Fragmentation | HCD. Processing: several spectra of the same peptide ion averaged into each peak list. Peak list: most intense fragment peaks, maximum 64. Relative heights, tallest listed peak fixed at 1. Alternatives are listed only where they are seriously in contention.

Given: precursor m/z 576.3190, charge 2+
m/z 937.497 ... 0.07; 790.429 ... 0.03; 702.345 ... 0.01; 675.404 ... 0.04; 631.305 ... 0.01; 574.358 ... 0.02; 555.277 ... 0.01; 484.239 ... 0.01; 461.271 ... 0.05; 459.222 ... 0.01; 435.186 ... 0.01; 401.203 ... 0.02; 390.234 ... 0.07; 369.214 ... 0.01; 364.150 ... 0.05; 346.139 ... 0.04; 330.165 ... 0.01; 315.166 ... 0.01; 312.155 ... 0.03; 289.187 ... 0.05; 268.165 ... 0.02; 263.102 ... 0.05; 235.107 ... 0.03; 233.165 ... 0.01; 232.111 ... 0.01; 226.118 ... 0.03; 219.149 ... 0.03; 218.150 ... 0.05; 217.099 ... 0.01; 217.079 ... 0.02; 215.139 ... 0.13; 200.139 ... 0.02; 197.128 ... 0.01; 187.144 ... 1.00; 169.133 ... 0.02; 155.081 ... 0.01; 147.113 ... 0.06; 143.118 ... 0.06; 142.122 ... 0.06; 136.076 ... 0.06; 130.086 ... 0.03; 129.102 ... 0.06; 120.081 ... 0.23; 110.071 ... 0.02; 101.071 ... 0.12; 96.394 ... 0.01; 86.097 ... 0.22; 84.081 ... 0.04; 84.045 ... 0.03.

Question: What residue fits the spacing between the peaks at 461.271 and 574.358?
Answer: Between the peaks lies a gap of 113.087, matching leucine or isoleucine (L/I), for which the residue mass is 113.084.

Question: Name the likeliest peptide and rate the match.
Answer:
#1 TIFDTLATAAK (0.99)

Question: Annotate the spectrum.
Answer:
| m/z | ion |
|---|---|
| 84.081 | imm. K-17 |
| 86.097 | imm. L/I |
| 120.081 | imm. F |
| 129.102 | y1-18 |
| 130.086 | y1-17 |
| 147.113 | y1 |
| 187.144 | a2 |
| 197.128 | b2-18 |
| 200.139 | y2-18 |
| 215.139 | b2 |
| 217.079 | internal DT |
| 218.150 | y2 |
| 235.107 | internal FD-28 |
| 263.102 | internal FD |
| 289.187 | y3 |
| 312.155 | internal DTL-18 |
| 315.166 | internal ATAA |
| 330.165 | internal DTL |
| 346.139 | internal FDT-18 |
| 364.150 | internal FDT |
| 390.234 | y4 |
| 401.203 | internal DTLA |
| 459.222 | b4-18 |
| 461.271 | y5 |
| 574.358 | y6 |
| 675.404 | y7 |
| 790.429 | y8 |
| 937.497 | y9 |

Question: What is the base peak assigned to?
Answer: Assignment for m/z 187.144: a2, i.e. the first 2 residues (TI), charge 1+, minus CO.

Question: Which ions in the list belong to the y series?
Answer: y1, y2, y3, y4, y5, y6, y7, y8 and y9.

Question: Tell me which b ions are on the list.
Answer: b2.